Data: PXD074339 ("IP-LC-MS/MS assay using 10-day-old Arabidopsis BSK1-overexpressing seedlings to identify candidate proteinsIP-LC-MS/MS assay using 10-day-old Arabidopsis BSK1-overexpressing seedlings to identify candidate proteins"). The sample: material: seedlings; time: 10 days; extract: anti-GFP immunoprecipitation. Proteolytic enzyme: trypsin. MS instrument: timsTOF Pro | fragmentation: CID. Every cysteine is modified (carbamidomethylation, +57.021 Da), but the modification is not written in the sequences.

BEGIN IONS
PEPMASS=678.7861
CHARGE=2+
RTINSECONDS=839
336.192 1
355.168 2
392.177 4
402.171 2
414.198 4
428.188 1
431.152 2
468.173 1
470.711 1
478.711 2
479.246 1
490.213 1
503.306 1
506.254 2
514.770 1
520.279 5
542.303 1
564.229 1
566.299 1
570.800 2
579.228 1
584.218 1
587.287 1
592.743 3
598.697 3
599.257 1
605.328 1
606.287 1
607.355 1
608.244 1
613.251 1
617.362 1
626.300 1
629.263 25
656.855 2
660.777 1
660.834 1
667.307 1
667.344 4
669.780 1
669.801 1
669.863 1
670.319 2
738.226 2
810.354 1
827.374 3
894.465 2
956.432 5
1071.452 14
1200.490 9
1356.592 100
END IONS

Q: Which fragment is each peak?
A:
m/z 392.18: y3
m/z 520.28: y4
m/z 667.34: y5
m/z 827.37: y6
m/z 414.20: y6^2
m/z 956.43: y7
m/z 478.71: y7^2
m/z 1071.45: y8
m/z 1200.49: y9
m/z 629.26: y10^2
m/z 810.35: y6-17
m/z 669.80: prec-18^2
m/z 1356.59: prec

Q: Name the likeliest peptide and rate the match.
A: VGEDECFKCGR
How sure: 99%

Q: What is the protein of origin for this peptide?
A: Glycine-rich RNA-binding protein RZ1C (RZ1C, Q8RWN5), residues 123 to 133; the same sequence is also encoded elsewhere (other genes: 2).

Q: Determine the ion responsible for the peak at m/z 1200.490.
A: m/z 1200.490 is labelled y9, which refers to the last 9 residues (EDECFKCGR), charge 1+.

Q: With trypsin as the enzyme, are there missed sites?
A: 1, C-terminal to K8.

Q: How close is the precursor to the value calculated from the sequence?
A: With a calculated m/z of 678.7872, the error comes to -1.6 ppm.